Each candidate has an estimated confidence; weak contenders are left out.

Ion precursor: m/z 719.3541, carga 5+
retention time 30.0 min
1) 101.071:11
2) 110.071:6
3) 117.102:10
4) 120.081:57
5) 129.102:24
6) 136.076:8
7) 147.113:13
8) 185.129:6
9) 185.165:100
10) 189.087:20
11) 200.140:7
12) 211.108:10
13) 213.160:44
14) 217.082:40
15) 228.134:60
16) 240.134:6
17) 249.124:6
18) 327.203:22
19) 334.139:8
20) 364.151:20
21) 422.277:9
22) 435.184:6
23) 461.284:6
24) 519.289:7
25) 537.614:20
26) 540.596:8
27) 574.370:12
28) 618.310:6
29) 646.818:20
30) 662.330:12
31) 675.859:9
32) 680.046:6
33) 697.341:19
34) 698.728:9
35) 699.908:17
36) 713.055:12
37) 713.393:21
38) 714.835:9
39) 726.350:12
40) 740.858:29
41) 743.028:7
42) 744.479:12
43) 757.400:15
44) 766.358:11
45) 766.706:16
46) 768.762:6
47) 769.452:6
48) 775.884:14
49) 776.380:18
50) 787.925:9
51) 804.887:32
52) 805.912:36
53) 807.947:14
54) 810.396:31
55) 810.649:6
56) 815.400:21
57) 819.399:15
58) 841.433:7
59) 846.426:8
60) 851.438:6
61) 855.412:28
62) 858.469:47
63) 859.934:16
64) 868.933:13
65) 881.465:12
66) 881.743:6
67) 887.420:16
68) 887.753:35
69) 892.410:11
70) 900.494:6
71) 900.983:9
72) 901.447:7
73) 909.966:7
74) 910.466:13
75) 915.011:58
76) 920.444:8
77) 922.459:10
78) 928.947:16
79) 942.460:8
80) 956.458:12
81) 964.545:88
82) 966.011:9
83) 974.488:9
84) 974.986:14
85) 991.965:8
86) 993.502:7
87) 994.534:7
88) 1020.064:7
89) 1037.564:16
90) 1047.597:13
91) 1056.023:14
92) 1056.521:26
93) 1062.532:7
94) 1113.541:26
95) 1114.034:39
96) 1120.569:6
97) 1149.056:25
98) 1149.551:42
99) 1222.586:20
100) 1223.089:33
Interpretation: GANLAMEKVEASMHGWAQAPYGTKAQVDANYKR - good
PTMs: none
Calculated mass: 3591.7351 Da
Error: -0.3 ppm
Explained intensity: 11%
Backbone bonds with an ion: 8 of 32
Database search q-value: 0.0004
Taxon: Akkermansia muciniphila
Order taken from the database: G1-K8, V9-H14, G15-A17, G22-A25, Q26-R33
Fragment annotation: 101.071: a2, 110.071: immonium H, 136.076: immonium Y, 537.614: y14^3, 675.859: y12^2, 726.350: b14-H2O^2, 757.400: y13^2, 805.912: y14^2, 815.400: b8, 841.433: y15^2, 892.410: b17^2, 956.458: b18^2, 991.965: b19^2, 993.502: y8, 1062.532: y19^2

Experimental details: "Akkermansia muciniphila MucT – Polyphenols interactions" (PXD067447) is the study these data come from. The sample comes from Akkermansia muciniphila ATCC BAA-835. Experimental condition: strain: MucT (ATCC BAA-835); material: cells; medium: basal medium; treatment: vehicle control; time: 12 h. The digest was prepared with trypsin. Spectra were acquired by HCD fragmentation; the instrument was Orbitrap Exploris 480.